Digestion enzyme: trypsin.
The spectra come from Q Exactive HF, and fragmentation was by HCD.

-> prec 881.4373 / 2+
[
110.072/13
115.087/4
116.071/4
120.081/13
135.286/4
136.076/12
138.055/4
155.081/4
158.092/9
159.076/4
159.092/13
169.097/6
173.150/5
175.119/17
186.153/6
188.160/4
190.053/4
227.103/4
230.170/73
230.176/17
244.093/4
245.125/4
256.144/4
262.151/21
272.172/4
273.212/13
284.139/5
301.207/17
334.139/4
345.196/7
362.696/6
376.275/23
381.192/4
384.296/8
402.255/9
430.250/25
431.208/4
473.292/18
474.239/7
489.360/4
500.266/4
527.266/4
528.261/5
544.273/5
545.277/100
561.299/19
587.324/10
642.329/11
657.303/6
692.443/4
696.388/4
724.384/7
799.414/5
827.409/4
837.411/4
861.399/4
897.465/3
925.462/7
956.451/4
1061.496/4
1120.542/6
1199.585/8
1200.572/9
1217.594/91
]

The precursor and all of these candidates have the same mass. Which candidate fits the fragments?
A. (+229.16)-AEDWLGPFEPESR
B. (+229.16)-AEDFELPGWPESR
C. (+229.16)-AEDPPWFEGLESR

C, that is, (+229.16)-AEDPPWFEGLESR. b and y ions matched in the spectrum: 8 for A, 6 for B and 11 for C.

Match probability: 99%
Labelled peaks: 120.081 [imm(F)], 158.092 [y1-NH3], 159.092 [imm(W)], 175.119 [y1], 230.170 [tag ion], 245.125 [y2-NH3], 256.144 [internal-PW-CO], 262.151 [y2], 273.212 [a1], 284.139 [internal-PW], 301.207 [b1], 334.139 [internal-FEG], 381.192 [internal-PPW], 402.255 [a2], 430.250 [b2], 431.208 [internal-PWF], 527.266 [b3-H2O], 528.261 [internal-PPWF], 544.273 [y5-NH3], 545.277 [b3], 561.299 [y5], 642.329 [b4], 657.303 [internal-PPWFE], 837.411 [y7], 897.465 [a6], 925.462 [b6], 1120.542 [y9], 1199.585 [y10-H2O], 1200.572 [y10-NH3], 1217.594 [y10]